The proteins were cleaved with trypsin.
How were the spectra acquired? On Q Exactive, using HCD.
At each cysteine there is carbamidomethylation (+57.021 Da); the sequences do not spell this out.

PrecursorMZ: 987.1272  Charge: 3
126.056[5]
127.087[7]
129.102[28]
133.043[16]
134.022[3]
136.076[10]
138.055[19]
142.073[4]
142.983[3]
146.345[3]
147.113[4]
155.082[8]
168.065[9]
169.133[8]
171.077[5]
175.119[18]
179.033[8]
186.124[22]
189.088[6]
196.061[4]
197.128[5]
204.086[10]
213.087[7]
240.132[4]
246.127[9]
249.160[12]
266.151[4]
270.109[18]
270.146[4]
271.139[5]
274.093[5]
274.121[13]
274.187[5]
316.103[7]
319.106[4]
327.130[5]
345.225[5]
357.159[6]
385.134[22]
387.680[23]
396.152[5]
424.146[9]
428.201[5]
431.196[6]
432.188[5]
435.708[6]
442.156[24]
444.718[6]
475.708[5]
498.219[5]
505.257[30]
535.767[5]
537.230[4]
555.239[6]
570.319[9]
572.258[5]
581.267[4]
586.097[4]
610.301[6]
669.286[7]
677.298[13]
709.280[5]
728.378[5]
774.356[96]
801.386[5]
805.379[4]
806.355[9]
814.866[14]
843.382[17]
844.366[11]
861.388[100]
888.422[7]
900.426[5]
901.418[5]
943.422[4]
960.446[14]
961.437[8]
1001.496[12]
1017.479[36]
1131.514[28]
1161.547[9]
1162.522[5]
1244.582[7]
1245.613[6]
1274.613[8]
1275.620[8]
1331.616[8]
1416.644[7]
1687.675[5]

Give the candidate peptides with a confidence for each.
TSGKPVCASLCIGPDGDLNGVSPGDCAVR - high, 99%

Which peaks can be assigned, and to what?
y1 (175.119) | y2 (274.187) | y3 (345.225) | y4 (505.257) | y6 (677.298) | y7 (774.356) | y7++ (387.680) | y8 (861.388) | y8++ (431.196) | y9 (960.446) | y10 (1017.479) | y11 (1131.514) | y12 (1244.582) | y14 (1416.644) | y16++ (814.866) | y17++ (843.382) | b2 (189.088) | b6 (570.319) | b8 (801.386) | b9 (888.422) | b9++ (444.718) | b10 (1001.496) | b11 (1161.547) | b11++ (581.267) | b12 (1274.613) | y8-NH3 (844.366) | y9-NH3 (943.422) | y16-NH3++ (806.355) | b2-H2O (171.077) | b9-H2O++ (435.708) | b11-H2O++ (572.258) | int GP-CO (127.087) | int GP (155.082) | int PV-CO (169.133) | int GK (186.124) | int PV (197.128) | int PD (213.087) | int LC-CO (246.127) | int GPD (270.109) | int NGV (271.139) | int LC (274.121) | int CAS (319.106) | int GPDG (327.130) | int PVC (357.159) | int PDGD (385.134) | int CASL (432.188) | int PDGDL (498.219) | immonium C(cam) (133.043) | b12 13C (1275.620)

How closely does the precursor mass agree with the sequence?
Expected m/z 987.1284; deviation -1.2 ppm.